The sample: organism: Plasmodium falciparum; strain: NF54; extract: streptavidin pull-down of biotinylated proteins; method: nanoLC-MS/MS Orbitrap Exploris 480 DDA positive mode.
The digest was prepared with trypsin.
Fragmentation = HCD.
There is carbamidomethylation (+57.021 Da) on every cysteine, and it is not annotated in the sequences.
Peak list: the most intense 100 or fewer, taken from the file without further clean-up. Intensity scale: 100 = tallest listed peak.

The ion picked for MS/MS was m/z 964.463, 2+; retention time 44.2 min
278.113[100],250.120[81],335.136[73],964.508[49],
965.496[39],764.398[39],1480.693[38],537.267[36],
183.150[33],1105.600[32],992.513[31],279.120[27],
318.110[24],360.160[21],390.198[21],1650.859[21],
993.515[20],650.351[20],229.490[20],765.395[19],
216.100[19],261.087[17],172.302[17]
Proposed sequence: NYGIEDMLDINIFNEK (prob. 99%)
PTMs: none
Elemental formula: C85H130N20O29S
Calculated mass: 1926.9033 Da
Explained intensity: 72%
Cleavages seen: 9 of 15
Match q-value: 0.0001
Neutral mass: 1926.911 Da
Order not shown by the fragments: N1-Y2, E5-M7, D9-I10, N14-K16
Peak identities: 250.120 a2; 261.087 b2-NH3; 278.113 b2; 318.110 b3-NH3; 335.136 b3; 360.160 DML internal; 390.198 y3; 537.267 y4; 650.351 y5; 764.398 y6; 765.395 y6 isotope; 992.513 y8; 993.515 y8 isotope; 1105.600 y9; 1480.693 y12